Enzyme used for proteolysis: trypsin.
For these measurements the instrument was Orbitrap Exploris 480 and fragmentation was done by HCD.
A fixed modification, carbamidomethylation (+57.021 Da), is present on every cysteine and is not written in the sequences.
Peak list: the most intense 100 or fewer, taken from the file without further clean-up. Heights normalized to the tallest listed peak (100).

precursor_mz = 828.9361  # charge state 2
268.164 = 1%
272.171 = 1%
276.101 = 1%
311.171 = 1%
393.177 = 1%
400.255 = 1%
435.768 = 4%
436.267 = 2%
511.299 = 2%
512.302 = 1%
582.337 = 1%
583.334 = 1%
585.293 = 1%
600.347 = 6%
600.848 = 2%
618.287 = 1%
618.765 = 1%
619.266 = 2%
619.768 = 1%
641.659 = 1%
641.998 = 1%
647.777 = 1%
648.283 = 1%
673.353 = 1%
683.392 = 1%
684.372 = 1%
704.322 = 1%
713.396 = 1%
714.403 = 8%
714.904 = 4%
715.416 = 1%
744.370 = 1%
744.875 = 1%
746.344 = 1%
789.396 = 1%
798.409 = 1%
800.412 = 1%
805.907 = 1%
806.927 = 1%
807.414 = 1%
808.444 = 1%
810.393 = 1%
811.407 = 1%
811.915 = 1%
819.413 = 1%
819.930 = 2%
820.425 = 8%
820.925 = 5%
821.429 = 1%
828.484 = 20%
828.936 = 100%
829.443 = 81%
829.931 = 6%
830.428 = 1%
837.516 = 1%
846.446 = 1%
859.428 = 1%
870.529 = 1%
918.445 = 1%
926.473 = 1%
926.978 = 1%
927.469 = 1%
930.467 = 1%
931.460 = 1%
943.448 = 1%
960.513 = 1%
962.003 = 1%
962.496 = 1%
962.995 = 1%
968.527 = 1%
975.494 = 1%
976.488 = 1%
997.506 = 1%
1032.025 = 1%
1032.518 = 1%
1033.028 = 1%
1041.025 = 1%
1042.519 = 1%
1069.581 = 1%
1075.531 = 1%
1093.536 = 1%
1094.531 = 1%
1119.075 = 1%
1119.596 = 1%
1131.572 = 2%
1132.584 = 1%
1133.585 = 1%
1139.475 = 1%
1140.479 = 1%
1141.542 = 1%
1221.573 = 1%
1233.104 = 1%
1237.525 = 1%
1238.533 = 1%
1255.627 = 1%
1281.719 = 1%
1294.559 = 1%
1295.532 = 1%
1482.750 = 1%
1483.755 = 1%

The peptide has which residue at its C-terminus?
Arginine, written R.

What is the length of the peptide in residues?
The peptide is 14 residues long.

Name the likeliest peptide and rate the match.
NDLDLTDRVVNINR, 0.99

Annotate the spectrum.
m/z 828.936: parent++
m/z 829.443: parent++ isotope
m/z 820.425: parent-NH3++
m/z 714.403: y12++
m/z 600.347: y10++
m/z 820.925: parent-NH3++ isotope
m/z 435.768: y7++
m/z 714.904: y12++ isotope
m/z 600.848: y10++ isotope
m/z 819.930: parent-H2O++
m/z 436.267: y7++ isotope
m/z 1482.750: b13
m/z 1069.581: y9-NH3
m/z 821.429: parent-NH3++ 2nd isotope
m/z 968.527: y8-NH3
m/z 1255.627: b11
m/z 870.529: y7
m/z 1483.755: b13 isotope
m/z 1042.519: b9
m/z 943.448: b8

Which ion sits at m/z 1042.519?
m/z 1042.519, ion b9, the first 9 residues (NDLDLTDRV), charge 1+.

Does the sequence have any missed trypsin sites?
Missed after R8; count 1.

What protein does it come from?
Small ribosomal subunit protein uS5 (rpsE, Q1D758), residues 8 to 21.